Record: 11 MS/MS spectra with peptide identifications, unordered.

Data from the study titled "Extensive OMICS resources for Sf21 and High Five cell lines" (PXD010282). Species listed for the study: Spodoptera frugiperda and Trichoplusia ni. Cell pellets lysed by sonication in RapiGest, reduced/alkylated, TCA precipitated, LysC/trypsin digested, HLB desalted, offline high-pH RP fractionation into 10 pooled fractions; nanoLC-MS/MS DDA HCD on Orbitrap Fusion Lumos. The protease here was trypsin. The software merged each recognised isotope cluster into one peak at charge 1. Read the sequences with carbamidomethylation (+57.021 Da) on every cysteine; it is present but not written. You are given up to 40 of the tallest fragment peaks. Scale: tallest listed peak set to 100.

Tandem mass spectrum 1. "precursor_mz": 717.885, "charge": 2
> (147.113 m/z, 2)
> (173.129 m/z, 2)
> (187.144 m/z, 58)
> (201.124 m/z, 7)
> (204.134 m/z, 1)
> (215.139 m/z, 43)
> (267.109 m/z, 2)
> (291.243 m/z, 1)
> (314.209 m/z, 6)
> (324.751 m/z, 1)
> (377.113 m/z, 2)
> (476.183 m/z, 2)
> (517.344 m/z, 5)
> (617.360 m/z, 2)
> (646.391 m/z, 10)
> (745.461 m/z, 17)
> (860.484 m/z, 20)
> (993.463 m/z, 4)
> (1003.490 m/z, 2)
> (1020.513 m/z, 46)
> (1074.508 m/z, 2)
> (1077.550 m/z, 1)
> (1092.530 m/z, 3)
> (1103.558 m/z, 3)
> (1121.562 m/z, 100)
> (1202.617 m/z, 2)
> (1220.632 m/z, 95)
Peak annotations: 147.113 = y1 +K; 517.344 = y4 +TLR; 646.391 = y5 +E; 745.461 = y6 +V; 860.484 = y7 +D; 1020.513 = y8 +C; 1121.562 = y9 +T; 1220.632 = y10 +V; 215.139 = b2 +TI; 314.209 = b3 +V; 1003.490 = y8-NH3; 1103.558 = y9-H2O; 1202.617 = y10-H2O; 187.144 = a2; 173.129 = int. VT-CO; 201.124 = int. VT; 377.113 = int. TCD; 476.183 = int. VTCD
What it could be:
1. TIVTCDVETLRK (99%)
Molecular formula: C60H107N17O21S
Theoretical neutral mass: 1433.7548 Da
Matched intensity: 96%
Backbone bonds with an ion: 8 of 11
Measured neutral mass: 1433.755 Da
Order not shown by the fragments: T1-I2, T9-R11

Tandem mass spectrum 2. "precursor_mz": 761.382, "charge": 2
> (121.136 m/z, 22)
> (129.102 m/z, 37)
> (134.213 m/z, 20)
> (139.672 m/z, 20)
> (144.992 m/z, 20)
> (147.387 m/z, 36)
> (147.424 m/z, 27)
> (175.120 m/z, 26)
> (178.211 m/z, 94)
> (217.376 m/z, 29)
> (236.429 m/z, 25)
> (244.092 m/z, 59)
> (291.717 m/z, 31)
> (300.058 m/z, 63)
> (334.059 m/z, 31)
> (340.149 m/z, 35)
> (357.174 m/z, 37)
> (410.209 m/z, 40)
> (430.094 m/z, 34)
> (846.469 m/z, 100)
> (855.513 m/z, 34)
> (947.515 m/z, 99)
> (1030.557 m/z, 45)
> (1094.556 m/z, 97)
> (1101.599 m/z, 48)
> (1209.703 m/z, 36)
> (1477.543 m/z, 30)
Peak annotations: 175.120 = y1 +R; 846.469 = y8; 947.515 = y9 +T; 1094.556 = y10 +M(+15.99); 244.092 = b2 +QD; 357.174 = b3 +L; 1030.557 = y10-CH4SO; 340.149 = b3-NH3; 410.209 = b4-H2O
What it could be:
1. QDLAM(+15.99)TGELTLTGR (90%)
Molecular formula: C62H108N18O24S
Theoretical neutral mass: 1520.7505 Da
Matched intensity: 46%
Backbone bonds with an ion: 6 of 13
Measured neutral mass: 1520.749 Da
Order not shown by the fragments: Q1-D2, G7-G13

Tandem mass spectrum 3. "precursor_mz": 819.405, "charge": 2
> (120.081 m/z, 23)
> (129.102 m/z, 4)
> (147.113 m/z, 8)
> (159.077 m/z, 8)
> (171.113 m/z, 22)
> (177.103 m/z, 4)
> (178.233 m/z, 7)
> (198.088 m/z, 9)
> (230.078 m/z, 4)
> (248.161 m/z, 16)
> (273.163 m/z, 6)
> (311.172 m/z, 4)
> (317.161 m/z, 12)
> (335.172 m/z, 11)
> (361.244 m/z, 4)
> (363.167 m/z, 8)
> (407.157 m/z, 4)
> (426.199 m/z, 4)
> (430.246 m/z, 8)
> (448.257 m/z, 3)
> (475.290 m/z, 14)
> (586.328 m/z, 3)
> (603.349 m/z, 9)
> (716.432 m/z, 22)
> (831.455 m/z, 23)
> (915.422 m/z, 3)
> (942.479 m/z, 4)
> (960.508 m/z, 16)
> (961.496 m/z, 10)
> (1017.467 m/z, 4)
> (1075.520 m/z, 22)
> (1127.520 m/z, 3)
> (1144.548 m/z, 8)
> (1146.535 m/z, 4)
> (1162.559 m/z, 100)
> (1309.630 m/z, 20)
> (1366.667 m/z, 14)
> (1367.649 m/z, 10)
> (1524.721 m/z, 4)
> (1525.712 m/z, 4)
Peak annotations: 147.113 = y1 +K; 248.161 = y2 +T; 361.244 = y3 +L; 475.290 = y4 +N; 603.349 = y5 +Q; 716.432 = y6 +L; 831.455 = y7 +D; 960.508 = y8 +E; 1075.520 = y9 +D; 1162.559 = y10 +S; 1309.630 = y11 +F; 1366.667 = y12 +G; 1524.721 = y14 +GT; 171.113 = b2 +IG; 129.102 = y1-H2O; 586.328 = y5-NH3; 942.479 = y8-H2O; 1144.548 = y10-H2O; 311.172 = b4-H2O; 1017.467 = b10-H2O; 159.077 = int. GT; 363.167 = int. GTGF; 407.157 = int. GFSD; 120.081 = immonium F; 1525.712 = y14 13C
What it could be:
1. IGTGFSDEDLQNLTK (99%)
Molecular formula: C70H112N18O27
Theoretical neutral mass: 1636.7944 Da
Matched intensity: 79%
Backbone bonds with an ion: 14 of 14
Measured neutral mass: 1636.795 Da
Order not shown by the fragments: none

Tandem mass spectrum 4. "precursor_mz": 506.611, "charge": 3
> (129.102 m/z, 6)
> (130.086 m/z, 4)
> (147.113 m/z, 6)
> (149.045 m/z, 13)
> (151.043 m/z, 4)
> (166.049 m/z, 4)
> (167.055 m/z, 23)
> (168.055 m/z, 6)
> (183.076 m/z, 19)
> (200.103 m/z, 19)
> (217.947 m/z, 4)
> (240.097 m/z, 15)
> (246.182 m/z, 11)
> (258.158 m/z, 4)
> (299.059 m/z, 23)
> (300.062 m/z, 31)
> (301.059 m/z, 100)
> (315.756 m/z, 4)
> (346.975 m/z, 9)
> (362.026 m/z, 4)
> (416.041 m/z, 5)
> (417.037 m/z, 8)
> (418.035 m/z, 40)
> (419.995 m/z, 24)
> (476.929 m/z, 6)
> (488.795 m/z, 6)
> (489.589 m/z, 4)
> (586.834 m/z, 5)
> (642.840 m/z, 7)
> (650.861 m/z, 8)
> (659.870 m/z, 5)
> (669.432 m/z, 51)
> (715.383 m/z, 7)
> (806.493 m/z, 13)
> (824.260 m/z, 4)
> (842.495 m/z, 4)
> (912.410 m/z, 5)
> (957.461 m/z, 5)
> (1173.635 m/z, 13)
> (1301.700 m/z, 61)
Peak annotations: 147.113 = y1 +K; 246.182 = y2 +V; 669.432 = y6; 806.493 = y7 +H; 659.870 = y11++; 200.103 = b2 +AQ; 129.102 = y1-H2O; 130.086 = y1-NH3; 1173.635 = y10-NH3; 1301.700 = y11-NH3; 715.383 = y12-NH3++; 183.076 = b2-NH3
What it could be:
1. AQQQQQHPVQVVK (90%)
Molecular formula: C65H108N22O20
Theoretical neutral mass: 1516.8110 Da
Matched intensity: 36%
Backbone bonds with an ion: 5 of 12
Measured neutral mass: 1516.811 Da
Order not shown by the fragments: A1-Q2, P8-V11

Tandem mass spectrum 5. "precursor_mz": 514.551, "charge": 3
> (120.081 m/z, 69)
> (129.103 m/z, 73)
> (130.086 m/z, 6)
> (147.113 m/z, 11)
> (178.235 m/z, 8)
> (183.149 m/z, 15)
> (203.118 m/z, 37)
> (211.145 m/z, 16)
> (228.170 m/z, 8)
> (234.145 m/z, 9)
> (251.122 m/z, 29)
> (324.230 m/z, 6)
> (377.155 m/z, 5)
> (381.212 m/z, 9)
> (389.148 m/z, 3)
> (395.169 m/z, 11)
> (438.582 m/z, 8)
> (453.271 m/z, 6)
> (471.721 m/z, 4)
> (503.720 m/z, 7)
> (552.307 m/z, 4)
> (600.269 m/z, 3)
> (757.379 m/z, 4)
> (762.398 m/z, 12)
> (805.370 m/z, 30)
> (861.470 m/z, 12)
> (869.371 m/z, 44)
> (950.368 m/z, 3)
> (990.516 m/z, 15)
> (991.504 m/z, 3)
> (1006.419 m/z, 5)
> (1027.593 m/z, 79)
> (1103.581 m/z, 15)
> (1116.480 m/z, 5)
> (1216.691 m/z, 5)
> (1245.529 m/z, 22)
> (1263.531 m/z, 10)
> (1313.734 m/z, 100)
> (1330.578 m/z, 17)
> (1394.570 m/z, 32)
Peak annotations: 147.113 = y1 +K; 234.145 = y2 +S; 381.212 = y3 +F; 869.371 = y7; 1006.419 = y8 +H; 503.720 = y8++; 1263.531 = y10 +EQ; 1394.570 = y11 +M; 129.103 = y1-H2O; 130.086 = y1-NH3; 805.370 = y7-CH4SO; 471.721 = y8-CH4SO++; 1116.480 = y9-H2O; 1245.529 = y10-H2O; 1330.578 = y11-CH4SO; 377.155 = b6-NH3++; 251.122 = a2; 389.148 = int. MEQ; 395.169 = int. EQH; 120.081 = immonium F
What it could be:
1. FMEQHPEM(+15.99)DFSK (99%)
Molecular formula: C67H96N16O22S2
Theoretical neutral mass: 1540.6327 Da
Matched intensity: 53%
Backbone bonds with an ion: 7 of 11
Measured neutral mass: 1540.631 Da
Order not shown by the fragments: E3-Q4, P6-D9

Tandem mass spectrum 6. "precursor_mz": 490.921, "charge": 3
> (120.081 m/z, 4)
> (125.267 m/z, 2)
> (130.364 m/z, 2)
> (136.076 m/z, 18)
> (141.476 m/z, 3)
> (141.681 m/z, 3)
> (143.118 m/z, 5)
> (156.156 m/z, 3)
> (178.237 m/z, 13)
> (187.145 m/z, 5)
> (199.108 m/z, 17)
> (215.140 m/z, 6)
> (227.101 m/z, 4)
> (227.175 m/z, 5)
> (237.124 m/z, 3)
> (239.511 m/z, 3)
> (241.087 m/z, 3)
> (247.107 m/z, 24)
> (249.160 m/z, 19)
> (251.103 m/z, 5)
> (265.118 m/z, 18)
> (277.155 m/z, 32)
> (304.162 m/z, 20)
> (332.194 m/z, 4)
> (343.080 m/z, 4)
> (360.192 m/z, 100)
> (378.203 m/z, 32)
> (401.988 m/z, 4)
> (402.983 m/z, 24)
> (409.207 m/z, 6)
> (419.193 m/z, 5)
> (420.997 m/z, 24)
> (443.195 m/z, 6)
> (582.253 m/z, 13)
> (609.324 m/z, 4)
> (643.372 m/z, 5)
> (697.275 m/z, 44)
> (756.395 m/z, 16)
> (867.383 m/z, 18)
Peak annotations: 304.162 = y2 +ER; 419.193 = y3 +D; 582.253 = y4 +Y; 697.275 = y5 +D; 867.383 = y7 +GI; 277.155 = b2 +IY; 378.203 = b3 +T; 360.192 = b3-H2O; 249.160 = a2; 187.145 = int. TI-CO; 215.140 = int. TI; 227.175 = int. IL; 237.124 = int. YT-CO; 247.107 = int. YT-H2O; 265.118 = int. YT; 136.076 = immonium Y
What it could be:
1. IYTILGIDYDER (99%)
Molecular formula: C67H103N15O22
Theoretical neutral mass: 1469.7402 Da
Matched intensity: 69%
Backbone bonds with an ion: 7 of 11
Measured neutral mass: 1469.741 Da
Order not shown by the fragments: I1-Y2, G6-I7, E11-R12

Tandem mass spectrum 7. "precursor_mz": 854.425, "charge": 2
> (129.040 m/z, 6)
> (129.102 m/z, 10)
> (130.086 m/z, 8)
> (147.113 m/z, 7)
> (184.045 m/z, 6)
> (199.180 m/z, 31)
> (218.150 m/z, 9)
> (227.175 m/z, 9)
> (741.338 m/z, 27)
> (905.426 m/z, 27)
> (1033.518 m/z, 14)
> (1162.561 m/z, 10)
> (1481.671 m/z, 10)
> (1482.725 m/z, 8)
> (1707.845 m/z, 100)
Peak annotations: 147.113 = y1 +K; 218.150 = y2 +A; 905.426 = y9; 1033.518 = y10 +K; 1162.561 = y11 +E; 1481.671 = y14 +GDF; 741.338 = y14++; 227.175 = b2 +LI; 129.102 = y1-H2O; 130.086 = y1-NH3; 199.180 = a2; 1707.845 = precursor
What it could be:
1. LIGDFEKSEAEAEAAK (90%)
Molecular formula: C74H118N18O28
Theoretical neutral mass: 1706.8363 Da
Matched intensity: 93%
Backbone bonds with an ion: 6 of 15
Measured neutral mass: 1706.835 Da
Order not shown by the fragments: G3-F5, S8-A14

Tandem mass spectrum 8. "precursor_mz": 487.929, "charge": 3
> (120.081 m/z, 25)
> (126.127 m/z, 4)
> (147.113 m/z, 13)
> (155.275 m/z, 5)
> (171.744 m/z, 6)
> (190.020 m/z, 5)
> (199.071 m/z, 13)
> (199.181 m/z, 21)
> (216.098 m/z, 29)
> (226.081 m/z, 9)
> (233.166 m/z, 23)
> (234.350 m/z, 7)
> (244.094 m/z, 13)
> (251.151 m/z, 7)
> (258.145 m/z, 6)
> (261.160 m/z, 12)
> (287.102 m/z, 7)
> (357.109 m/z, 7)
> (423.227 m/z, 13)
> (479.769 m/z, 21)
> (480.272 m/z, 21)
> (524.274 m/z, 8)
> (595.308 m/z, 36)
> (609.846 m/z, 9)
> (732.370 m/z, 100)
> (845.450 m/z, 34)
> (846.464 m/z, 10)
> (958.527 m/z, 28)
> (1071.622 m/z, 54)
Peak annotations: 147.113 = y1 +K; 524.274 = y4 +FTE; 595.308 = y5 +A; 732.370 = y6 +H; 845.450 = y7 +L; 423.227 = y7++; 958.527 = y8 +L; 479.769 = y8++; 1071.622 = y9 +L; 609.846 = y10++ +F; 244.094 = b2 +NE; 258.145 = y2-H2O; 226.081 = b2-H2O; 216.098 = a2; 233.166 = int. FL-CO; 251.151 = int. LH; 261.160 = int. FL; 120.081 = immonium F; 480.272 = y8++ 13C
What it could be:
1. NEFLLLHAFTEK (99%)
Molecular formula: C69H104N16O19
Theoretical neutral mass: 1460.7664 Da
Matched intensity: 84%
Backbone bonds with an ion: 8 of 11
Measured neutral mass: 1460.765 Da
Order not shown by the fragments: N1-E2, F9-E11

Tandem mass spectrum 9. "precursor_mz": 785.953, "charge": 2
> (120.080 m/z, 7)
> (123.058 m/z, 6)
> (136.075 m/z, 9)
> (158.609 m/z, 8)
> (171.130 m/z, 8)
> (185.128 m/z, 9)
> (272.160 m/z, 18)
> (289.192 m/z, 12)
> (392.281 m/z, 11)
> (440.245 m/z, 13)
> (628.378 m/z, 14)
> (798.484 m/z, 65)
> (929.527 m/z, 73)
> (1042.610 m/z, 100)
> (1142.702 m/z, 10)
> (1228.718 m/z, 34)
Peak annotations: 628.378 = y6; 798.484 = y8 +GL; 929.527 = y9 +M; 1042.610 = y10 +I; 1228.718 = y12 +SV; 272.160 = b3 +SAL; 185.128 = int. AL
What it could be:
1. SALASVIMGLSPIVGR (90%)
Molecular formula: C69H123N19O20S
Theoretical neutral mass: 1569.8912 Da
Matched intensity: 79%
Backbone bonds with an ion: 6 of 15
Measured neutral mass: 1569.891 Da
Order not shown by the fragments: S1-L3, S5-V6, G9-L10, S11-R16

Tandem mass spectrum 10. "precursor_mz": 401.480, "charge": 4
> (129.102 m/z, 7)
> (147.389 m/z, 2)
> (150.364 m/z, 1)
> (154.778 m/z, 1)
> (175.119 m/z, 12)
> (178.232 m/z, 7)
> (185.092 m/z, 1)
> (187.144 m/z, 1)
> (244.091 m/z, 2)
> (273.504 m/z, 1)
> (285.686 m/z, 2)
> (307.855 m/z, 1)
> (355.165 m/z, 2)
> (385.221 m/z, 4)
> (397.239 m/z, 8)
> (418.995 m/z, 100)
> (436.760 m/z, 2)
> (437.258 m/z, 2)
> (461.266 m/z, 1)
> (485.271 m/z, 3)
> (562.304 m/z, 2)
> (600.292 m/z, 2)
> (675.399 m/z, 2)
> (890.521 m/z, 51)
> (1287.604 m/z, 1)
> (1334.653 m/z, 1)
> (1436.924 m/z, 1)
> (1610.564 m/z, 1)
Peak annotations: 175.119 = y1 +R; 397.239 = y6++; 890.521 = y7 +P; 485.271 = b4; 461.266 = y3-NH3; 562.304 = y4-NH3; 675.399 = y5-NH3; 436.760 = y7-H2O++; 437.258 = y7-NH3++
What it could be:
1. IKNEIDPTLTFRR (90%)
Molecular formula: C71H119N21O21
Theoretical neutral mass: 1601.8889 Da
Matched intensity: 37%
Backbone bonds with an ion: 4 of 12
Measured neutral mass: 1601.891 Da
Order not shown by the fragments: I1-E4, I5-D6, T8-R12

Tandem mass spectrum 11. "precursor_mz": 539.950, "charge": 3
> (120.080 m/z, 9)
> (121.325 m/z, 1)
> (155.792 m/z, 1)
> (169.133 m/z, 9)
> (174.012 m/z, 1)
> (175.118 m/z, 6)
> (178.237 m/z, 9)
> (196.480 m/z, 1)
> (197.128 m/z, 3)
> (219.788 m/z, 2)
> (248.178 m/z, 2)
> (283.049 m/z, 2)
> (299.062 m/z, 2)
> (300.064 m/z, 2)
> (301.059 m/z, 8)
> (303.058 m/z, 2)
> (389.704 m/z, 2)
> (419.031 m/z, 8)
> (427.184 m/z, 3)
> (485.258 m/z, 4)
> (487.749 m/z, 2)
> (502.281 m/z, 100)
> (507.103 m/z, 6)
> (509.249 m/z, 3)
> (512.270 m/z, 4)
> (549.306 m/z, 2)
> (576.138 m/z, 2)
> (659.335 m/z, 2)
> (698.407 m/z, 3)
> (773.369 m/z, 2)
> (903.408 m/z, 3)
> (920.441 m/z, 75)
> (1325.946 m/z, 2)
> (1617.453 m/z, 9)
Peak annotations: 175.118 = y1 +R; 502.281 = y4 +PVM; 698.407 = y6 +PV; 512.270 = b5; 659.335 = b6 +F; 920.441 = b8 +FN; 509.249 = b9++ +P; 485.258 = y4-NH3; 903.408 = b8-NH3; 169.133 = int. PV-CO; 197.128 = int. PV; 120.080 = immonium F
What it could be:
1. FGGLHFFNPVPVMR (90%)
Molecular formula: C78H112N20O16S
Theoretical neutral mass: 1616.8286 Da
Matched intensity: 75%
Backbone bonds with an ion: 6 of 13
Measured neutral mass: 1616.828 Da
Order not shown by the fragments: F1-H5, F7-N8, P11-M13